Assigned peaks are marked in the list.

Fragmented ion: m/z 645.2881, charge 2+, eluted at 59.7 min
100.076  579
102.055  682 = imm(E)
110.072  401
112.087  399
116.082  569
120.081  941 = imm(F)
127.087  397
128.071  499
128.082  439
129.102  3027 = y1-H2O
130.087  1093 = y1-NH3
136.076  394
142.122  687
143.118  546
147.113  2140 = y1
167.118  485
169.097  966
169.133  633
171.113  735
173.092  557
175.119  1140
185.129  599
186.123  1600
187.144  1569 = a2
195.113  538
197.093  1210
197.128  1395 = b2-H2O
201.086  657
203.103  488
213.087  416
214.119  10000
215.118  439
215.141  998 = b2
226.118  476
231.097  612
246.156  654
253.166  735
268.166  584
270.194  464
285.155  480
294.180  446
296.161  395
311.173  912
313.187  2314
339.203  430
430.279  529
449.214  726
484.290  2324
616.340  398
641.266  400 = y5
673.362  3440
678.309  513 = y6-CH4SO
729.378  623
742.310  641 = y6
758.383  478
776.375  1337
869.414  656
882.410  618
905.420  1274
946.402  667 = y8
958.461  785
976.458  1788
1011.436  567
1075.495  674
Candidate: ITEGFTAM[Oxidation]M[Oxidation]EK (confidence 99%)
Chemical formula: C54H88N12O20S2; Calculated mass: 1288.5679 Da; Intensity explained: 22%; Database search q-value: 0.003; Precursor neutral mass: 1288.562 Da

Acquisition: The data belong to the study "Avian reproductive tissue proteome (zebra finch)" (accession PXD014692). The sample was prepared from Taeniopygia guttata. Conditions of this sample: run type: fraction series; extract: RIPA buffer protein extract, SDS-PAGE in-gel tryptic digest. The peptides result from digestion with trypsin. Fragment spectra were generated by HCD and measured on Q Exactive.